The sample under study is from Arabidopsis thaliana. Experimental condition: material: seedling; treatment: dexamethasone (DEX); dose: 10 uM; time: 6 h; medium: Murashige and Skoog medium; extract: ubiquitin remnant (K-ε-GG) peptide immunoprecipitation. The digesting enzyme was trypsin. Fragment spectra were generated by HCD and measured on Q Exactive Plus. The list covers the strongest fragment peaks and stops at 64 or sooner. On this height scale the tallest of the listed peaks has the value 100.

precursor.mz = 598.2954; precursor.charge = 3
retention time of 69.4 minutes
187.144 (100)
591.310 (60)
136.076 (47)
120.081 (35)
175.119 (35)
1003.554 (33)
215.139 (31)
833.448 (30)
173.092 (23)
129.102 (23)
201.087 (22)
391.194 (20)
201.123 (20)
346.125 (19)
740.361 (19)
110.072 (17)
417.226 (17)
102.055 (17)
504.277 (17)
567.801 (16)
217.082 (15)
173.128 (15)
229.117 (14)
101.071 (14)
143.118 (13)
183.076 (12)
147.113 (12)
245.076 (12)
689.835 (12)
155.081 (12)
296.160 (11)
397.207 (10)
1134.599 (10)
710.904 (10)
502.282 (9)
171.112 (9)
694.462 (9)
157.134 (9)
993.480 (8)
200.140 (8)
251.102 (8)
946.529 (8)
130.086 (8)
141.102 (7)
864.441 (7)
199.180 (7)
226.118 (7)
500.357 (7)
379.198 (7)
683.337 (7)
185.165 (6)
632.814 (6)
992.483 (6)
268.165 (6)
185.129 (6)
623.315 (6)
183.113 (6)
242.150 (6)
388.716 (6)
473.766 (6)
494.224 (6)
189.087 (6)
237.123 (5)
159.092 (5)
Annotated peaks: 102.055 a1, 173.092 a2, 175.119 y1, 183.076 b2-H2O, 201.087 b2, 296.160 y5++, 346.125 internal TDE, 391.194 y3, 397.207 b4-H2O, 417.226 y6++, 473.766 y7++, 502.282 y8++, 504.277 y4, 567.801 y9++, 591.310 y5, 623.315 y10-H2O++, 689.835 y11++, 740.361 y12++, 833.448 y6, 946.529 y7, 1003.554 y8, 1134.599 y9
Proposed sequence: EALTDEMGLK[+114.0429]SLTDR
ID confidence: 99%
Mods: a diglycine remnant of ubiquitin on K10
Monoisotopic mass: 1791.8673 Da
Intensity explained: 42%
Backbone bonds with an ion: 11 of 14
Source protein: ADP-ribosylation factor-like protein 8b (ARL8B, Q93Y31)
Protein positions: 140-154
Observed mass: 1791.864 Da